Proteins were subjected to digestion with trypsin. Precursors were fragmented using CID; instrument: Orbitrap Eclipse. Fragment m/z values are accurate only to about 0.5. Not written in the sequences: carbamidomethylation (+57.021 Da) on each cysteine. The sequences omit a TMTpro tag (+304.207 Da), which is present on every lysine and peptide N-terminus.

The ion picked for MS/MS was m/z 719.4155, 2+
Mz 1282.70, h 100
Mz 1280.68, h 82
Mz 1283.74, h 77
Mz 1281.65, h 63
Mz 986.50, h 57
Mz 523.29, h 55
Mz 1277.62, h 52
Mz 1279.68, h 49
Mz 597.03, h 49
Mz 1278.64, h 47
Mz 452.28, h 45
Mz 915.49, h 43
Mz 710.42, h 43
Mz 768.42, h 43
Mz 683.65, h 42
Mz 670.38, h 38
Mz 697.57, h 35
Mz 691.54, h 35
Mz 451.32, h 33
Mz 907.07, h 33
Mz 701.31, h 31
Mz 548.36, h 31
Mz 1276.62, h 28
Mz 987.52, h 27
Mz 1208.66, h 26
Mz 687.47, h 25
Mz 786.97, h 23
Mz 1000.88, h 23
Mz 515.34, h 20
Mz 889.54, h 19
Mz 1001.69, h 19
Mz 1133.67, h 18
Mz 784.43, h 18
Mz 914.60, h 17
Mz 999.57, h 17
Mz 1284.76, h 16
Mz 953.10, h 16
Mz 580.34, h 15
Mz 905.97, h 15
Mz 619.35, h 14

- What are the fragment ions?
  451.32  y1 +K
580.34  y2 +E
768.42  y4 +ST
915.49  y5 +F
986.50  y6 +A
452.28  b1 +F
523.29  b2 +A
670.38  b3 +F
987.52  b6 +STE
710.42  parent-H2O++

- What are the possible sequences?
  FAFSTEK
How sure: 99%

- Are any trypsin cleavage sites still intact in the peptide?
  None were missed.

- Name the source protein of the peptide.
  Protein AHNAK2 (AHNAK2, Q8IVF2), residues 494 to 500.

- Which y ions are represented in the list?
  y1, y2, y4, y5 and y6.